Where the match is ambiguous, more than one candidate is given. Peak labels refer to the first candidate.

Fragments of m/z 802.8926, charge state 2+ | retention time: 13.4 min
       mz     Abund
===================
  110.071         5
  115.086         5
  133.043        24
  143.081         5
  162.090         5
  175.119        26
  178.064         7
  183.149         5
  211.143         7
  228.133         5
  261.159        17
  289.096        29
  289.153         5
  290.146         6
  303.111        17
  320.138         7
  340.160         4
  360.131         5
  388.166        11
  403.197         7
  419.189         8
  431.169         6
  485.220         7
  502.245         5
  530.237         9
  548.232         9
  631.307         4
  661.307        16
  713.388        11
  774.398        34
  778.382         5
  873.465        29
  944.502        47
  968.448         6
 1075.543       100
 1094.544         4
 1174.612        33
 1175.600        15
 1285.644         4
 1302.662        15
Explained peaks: y9 1075.543; y8 944.502; y6 774.398; y10 1174.612; internal C[Carbamidomethyl]Q 289.096; y7 873.465; y1 175.119; imm(C(cam)) 133.043; b3 303.111; y11 1302.662; internal C[Carbamidomethyl]QV 388.166; y4 548.232; b5 530.237; y3 419.189; b4 431.169; y2 290.146; b2 143.081; a5 502.245; a2 115.086; internal QV 228.133; internal AC[Carbamidomethyl]Q 360.131; y11-NH3 1285.644
Top hit: AAC[Carbamidomethyl]QVMAVLLEEDR - very high
PTMs: carbamidomethylation on C3
Observed mass: 1603.771 Da
Order not fixed by the main ion series: none

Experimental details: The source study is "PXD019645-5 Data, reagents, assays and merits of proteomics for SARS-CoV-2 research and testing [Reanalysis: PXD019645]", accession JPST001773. Deep-scale proteomes of cell line models used in SARS-CoV-2 research (Calu-3, Caco-2, ACE2-transfected A549, Vero E6) and proteome changes upon viral infection of Vero E6 cells, reanalysed here. Cell lysate digested and fractionated offline (about 48 fractions); fractions analysed by LC-MS/MS on an Orbitrap Fusion Lumos, processed with MaxQuant. The proteins had been digested by trypsin. Acquisition instrument: Orbitrap Fusion Lumos.